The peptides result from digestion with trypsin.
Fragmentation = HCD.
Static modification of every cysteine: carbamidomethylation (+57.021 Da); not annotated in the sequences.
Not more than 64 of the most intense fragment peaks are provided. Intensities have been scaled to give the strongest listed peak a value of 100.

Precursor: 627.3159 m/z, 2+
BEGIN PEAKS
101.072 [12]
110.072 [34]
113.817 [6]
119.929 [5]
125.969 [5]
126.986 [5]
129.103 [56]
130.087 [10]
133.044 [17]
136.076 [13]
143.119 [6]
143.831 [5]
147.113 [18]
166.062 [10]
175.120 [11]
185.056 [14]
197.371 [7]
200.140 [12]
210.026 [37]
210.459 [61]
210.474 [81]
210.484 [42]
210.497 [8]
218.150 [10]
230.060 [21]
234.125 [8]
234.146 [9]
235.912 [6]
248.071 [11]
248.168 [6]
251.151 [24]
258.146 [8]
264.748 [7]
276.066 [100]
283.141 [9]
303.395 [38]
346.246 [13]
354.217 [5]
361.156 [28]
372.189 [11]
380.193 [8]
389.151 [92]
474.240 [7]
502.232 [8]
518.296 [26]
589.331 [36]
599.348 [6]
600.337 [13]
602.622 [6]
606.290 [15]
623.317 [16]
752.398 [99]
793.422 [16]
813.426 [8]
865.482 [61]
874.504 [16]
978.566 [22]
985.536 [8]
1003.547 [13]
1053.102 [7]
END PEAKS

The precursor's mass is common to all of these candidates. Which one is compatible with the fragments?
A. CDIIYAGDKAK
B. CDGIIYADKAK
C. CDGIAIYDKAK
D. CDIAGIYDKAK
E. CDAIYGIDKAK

Option A, CDIIYAGDKAK.

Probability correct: 0.99
Peaks accounted for: {"147.113": "y1+", "218.150": "y2+", "346.246": "y3+", "518.296": "y5+", "589.331": "y6+", "752.398": "y7+", "865.482": "y8+", "978.566": "y9+", "276.066": "b2+", "389.151": "b3+", "502.232": "b4+", "129.103": "y1-H2O+", "130.087": "y1-NH3+", "200.140": "y2-H2O+", "133.044": "a1+", "248.071": "a2+", "361.156": "a3+", "474.240": "a4+", "372.189": "AGDK internal", "136.076": "Imm-Y"}